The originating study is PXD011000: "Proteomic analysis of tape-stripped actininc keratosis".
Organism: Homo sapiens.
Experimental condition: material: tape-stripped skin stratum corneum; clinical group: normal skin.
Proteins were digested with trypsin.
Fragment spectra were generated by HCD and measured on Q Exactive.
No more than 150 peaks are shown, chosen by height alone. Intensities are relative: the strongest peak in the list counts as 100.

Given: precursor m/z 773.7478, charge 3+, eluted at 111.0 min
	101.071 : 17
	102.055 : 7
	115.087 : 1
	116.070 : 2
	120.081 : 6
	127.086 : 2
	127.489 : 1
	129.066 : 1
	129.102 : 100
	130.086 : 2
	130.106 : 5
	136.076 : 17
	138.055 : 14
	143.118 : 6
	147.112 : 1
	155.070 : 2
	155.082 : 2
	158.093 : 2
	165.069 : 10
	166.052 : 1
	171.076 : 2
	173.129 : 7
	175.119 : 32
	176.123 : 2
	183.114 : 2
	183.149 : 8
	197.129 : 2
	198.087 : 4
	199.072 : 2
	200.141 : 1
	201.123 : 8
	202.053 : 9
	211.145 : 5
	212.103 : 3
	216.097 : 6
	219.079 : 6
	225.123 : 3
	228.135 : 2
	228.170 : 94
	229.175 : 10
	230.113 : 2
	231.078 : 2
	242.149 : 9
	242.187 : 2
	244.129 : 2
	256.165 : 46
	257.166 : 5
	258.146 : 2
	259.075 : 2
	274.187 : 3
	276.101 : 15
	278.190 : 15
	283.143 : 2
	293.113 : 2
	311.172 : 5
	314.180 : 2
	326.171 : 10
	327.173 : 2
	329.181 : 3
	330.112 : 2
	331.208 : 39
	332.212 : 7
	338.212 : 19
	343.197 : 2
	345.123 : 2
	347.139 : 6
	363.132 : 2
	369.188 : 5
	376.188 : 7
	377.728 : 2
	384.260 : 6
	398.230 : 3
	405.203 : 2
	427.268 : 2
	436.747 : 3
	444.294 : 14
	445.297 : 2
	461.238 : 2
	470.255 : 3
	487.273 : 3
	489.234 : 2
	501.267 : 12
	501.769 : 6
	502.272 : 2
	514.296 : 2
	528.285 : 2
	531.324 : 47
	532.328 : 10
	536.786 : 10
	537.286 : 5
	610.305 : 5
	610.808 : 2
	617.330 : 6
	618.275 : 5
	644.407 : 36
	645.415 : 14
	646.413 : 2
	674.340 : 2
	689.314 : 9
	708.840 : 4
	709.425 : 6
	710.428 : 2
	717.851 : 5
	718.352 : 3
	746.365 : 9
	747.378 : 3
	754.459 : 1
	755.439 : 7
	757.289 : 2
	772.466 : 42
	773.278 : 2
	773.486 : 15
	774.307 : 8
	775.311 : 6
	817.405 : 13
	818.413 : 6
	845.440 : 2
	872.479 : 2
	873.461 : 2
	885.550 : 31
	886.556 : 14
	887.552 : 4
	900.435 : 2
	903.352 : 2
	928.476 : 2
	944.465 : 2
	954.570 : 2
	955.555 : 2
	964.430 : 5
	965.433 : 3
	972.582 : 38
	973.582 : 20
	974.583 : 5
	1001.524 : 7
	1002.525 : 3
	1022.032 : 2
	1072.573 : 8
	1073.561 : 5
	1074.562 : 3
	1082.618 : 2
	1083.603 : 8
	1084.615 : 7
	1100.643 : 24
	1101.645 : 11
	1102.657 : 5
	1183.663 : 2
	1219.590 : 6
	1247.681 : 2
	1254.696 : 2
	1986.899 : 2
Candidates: {"(cam)-VVKPLDYEAM(ox)QSLQLSIGVR": 0.55}
Observed mass: 2318.222 Da
What each peak is:
101.07  Imm-Q
102.06  Imm-E
129.10  a1
130.11  a1 M+1
136.08  Imm-Y
158.09  y1-NH3
173.13  internal SL-CO
175.12  y1
176.12  y1 M+1
183.11  internal SL-H2O
183.15  internal PL-CO
198.09  internal QS-H2O
201.12  internal SL
211.15  internal PL
216.10  internal QS
219.08  internal AM(ox)
228.17  a2
229.18  a2 M+1
242.15  internal LQ
256.17  b2
257.17  b2 M+1
258.15  internal SIG
274.19  y2
276.10  internal M(ox)Q
293.11  internal YE
311.17  internal QSL-H2O
314.18  y3-NH3
326.17  internal PLD
327.17  internal PLD M+1
329.18  internal QSL
331.21  y3
332.21  y3 M+1
345.12  internal M(ox)QS-H2O
347.14  internal AM(ox)Q
363.13  internal M(ox)QS
377.73  y7-H2O 2+
384.26  b3
427.27  y4-NH3
436.75  b7 2+
444.29  y4
445.30  y4 M+1
489.23  internal PLDY
501.27  b8 2+
501.77  b8 2+ M+1
502.27  b8 2+ M+2
514.30  y5-NH3
531.32  y5
532.33  y5 M+1
536.79  b9 2+
537.29  b9 2+ M+1
610.31  b10 2+
610.81  b10 2+ M+1
618.28  internal PLDYE
644.41  y6
645.42  y6 M+1
646.41  y6 M+2
674.34  b11 2+
689.31  internal PLDYEA
708.84  b12-H2O 2+
709.43  b6
710.43  b6 M+1
717.85  b12 2+
718.35  b12 2+ M+1
754.46  y7-H2O
755.44  y7-NH3
872.48  b7
885.55  y8
886.56  y8 M+1
887.55  y8 M+2
954.57  y9-H2O
955.56  y9-NH3
972.58  y9
973.58  y9 M+1
974.58  y9 M+2
1001.52  b8
1002.53  b8 M+1
1072.57  b9
1073.56  y19-NH3 2+
1100.64  y10
1101.65  y10 M+1
1102.66  y10 M+2
1219.59  b10
1247.68  y11